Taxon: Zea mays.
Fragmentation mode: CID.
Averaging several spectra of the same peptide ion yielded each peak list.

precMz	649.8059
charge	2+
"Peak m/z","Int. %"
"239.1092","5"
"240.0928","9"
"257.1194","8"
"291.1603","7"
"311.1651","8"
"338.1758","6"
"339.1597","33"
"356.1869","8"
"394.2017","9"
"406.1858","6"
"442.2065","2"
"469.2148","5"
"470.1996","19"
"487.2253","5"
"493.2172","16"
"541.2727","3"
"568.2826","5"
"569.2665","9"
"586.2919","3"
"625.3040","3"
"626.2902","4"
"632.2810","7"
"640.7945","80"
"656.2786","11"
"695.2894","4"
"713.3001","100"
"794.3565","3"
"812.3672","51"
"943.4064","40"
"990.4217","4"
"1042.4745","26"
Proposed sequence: QQVMVGYSDSGK
Assignment confidence: 0.99
Molecular formula: C54H87N15O20S; Monoisotopic mass: 1297.5973 Da; Matched intensity: 94%; Bond coverage: 8 of 11
Annotation: 239.1092 b2-H2O+; 240.0928 b2-NH3+; 257.1194 b2+; 291.1603 y3+; 338.1758 b3-H2O+; 339.1597 b3-NH3+; 356.1869 b3+; 406.1858 y4+; 469.2148 b4-H2O+; 470.1996 b4-NH3+; 487.2253 b4+; 493.2172 y5+; 568.2826 b5-H2O+; 569.2665 b5-NH3+; 586.2919 b5+; 625.3040 b6-H2O+; 626.2902 b6-NH3+; 640.7945 parent-H2O++; 656.2786 y6+; 695.2894 y7-H2O+; 713.3001 y7+; 794.3565 y8-H2O+; 812.3672 y8+; 943.4064 y9+; 990.4217 b9-H2O+; 1042.4745 y10+